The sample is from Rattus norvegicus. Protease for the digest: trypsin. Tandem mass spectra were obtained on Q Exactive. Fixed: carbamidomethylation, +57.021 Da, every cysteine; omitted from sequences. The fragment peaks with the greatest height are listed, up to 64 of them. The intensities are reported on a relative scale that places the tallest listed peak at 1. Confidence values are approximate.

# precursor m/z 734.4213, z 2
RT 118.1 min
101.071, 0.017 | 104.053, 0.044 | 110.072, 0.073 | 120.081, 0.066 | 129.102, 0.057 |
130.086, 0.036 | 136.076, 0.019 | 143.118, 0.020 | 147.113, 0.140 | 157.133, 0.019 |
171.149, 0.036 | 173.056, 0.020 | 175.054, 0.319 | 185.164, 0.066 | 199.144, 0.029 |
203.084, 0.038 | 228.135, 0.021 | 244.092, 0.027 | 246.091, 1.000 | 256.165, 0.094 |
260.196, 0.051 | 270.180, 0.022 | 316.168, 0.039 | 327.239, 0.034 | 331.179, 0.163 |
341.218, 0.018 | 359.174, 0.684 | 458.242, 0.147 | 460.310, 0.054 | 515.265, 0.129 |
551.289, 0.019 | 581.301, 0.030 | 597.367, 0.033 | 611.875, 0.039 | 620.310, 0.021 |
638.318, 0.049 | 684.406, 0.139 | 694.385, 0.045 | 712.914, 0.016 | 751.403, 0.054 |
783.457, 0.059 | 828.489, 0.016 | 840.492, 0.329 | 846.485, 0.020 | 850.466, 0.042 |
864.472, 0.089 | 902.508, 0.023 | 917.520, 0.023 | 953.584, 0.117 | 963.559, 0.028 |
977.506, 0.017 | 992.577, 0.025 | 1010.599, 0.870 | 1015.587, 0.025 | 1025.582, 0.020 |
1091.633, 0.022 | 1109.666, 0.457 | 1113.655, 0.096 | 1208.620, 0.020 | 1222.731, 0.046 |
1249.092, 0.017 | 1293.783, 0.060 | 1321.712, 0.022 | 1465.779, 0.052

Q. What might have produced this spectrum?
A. [Carbamyl]-MALVGLGVSHSILK
How sure: 0.90
Could also be: none

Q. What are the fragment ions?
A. y1 at 147.113 | y2 at 260.196 | y4 at 460.310 | y5 at 597.367 | y6 at 684.406 | y7 at 783.457 | y8 at 840.492 | y9 at 953.584 | y10 at 1010.599 | y11 at 1109.666 | y12 at 1222.731 | y12++ at 611.875 | y13 at 1293.783 | b1 at 175.054 | b2 at 246.091 | b3 at 359.174 | b4 at 458.242 | b5 at 515.265 | b13 at 1321.712 | y1-H2O at 129.102 | y1-NH3 at 130.086 | y10-H2O at 992.577 | a3 at 331.179 | int. GLG at 228.135 | int. LVG at 270.180 | int. ALVG at 341.218 | imm M at 104.053 | imm H at 110.072

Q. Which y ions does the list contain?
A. y1, y2, y4, y5, y6, y7, y8, y9, y10, y11, y12 and y13.

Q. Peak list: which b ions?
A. b1, b2, b3, b4, b5 and b13.

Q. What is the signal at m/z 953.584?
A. m/z 953.584 = y9; the last 9 residues (LGVSHSILK), charge 1+.

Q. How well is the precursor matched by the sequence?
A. +0.1 ppm, based on a calculated m/z of 734.4212.